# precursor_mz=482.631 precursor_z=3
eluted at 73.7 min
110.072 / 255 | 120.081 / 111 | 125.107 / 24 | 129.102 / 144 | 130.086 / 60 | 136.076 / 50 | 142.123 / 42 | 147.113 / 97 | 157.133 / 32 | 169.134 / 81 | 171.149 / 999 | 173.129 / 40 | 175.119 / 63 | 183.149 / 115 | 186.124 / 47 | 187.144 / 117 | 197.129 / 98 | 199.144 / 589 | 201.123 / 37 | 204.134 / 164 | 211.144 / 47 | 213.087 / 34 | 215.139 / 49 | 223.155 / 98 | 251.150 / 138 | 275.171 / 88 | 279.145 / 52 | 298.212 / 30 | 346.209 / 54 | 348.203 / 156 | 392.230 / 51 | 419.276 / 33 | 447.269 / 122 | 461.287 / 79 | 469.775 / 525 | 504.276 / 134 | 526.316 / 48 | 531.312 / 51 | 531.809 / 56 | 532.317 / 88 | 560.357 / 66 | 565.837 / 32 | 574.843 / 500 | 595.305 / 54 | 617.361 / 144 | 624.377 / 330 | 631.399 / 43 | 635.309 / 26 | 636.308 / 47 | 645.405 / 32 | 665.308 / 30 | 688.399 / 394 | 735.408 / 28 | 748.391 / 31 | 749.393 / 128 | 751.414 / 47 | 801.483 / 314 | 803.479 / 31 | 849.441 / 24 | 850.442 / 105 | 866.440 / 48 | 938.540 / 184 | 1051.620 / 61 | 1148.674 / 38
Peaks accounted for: 171.149 is a2+, 199.144 is b2+, 469.775 is y10++, 574.843 is y12++, 688.399 is y8+, 624.377 is y13++, 801.483 is y9+, 110.072 is immonium H, 938.540 is y10+, 204.134 is y2+, 348.203 is int(PIH), 129.102 is y1-H2O+, 617.361 is y7+, 251.150 is int(IH), 504.276 is y6+, 447.269 is int(VPIH), 183.149 is int(PI-CO), 197.129 is int(VP), 223.155 is int(IH-CO), 147.113 is y1+, 275.171 is y3+, 169.134 is int(VP-CO), 461.287 is int(PIHI), 1051.620 is y11+, 130.086 is y1-NH3+, 346.209 is y4+, 526.316 is y11++, 186.124 is y2-H2O+, 211.144 is int(PI), 1148.674 is y12+, 645.405 is b6+, 565.837 is y12-H2O++, 298.212 is b3+
Proposed peptide: VVVPIHIAIGTAAGK
Reliability: 99%
PTMs: none | Matched intensity: 79% | Cleavages seen: 12 of 14 | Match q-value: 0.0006 | Stretches of unproven order: G10-T11

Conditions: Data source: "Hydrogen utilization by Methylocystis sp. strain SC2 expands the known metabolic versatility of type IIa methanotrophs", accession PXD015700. Sample organism: Methylocystis hydrogenophila. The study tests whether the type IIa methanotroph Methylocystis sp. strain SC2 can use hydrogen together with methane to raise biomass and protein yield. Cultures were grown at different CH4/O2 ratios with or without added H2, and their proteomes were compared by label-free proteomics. The sample: strain: SC2; material: cells. Digestion of the proteins employed trypsin. MS instrument: Q Exactive.